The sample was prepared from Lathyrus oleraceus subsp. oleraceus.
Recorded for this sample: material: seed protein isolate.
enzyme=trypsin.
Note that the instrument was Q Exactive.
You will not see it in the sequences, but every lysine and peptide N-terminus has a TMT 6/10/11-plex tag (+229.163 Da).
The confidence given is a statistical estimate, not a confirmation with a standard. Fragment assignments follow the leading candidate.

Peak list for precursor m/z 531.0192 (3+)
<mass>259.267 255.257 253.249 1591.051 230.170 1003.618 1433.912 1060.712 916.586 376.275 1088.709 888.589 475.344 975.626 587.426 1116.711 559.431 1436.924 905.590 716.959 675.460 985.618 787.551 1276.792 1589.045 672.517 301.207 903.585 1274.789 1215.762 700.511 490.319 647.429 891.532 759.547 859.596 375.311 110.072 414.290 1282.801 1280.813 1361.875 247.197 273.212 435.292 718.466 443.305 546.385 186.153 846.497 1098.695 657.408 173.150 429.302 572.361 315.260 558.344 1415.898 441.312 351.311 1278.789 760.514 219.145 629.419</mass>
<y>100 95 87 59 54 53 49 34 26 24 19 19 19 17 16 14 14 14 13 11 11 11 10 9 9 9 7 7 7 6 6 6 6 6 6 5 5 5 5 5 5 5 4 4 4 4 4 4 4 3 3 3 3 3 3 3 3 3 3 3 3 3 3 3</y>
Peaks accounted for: [(376.275, "y1+ +K"), (475.344, "y2+ +V"), (675.460, "y4+ +SI"), (891.532, "y6+ +SE"), (587.426, "b1+ +K"), (700.511, "b2+ +L"), (916.586, "b4+ +SE"), (1003.618, "b5+ +S"), (1116.711, "b6+ +I"), (1215.762, "b7+ +V"), (1098.695, "b6-H2O+"), (559.431, "a1+"), (672.517, "a2+"), (759.547, "a3+"), (888.589, "a4+"), (975.626, "a5+"), (1088.709, "a6+"), (230.170, "intact tag")]
Suggested sequence: KLSESIVK (confident)
Chemical formula: C64[13C]12H134N13[15N]3O19 | From protein: Protein CutA, chloroplastic (KIW84_051568, A0A9D4WMZ9) | Protein's organism: Pisum sativum | Measured neutral mass: 1590.036 Da | Order not fixed by the main ion series: S3-E4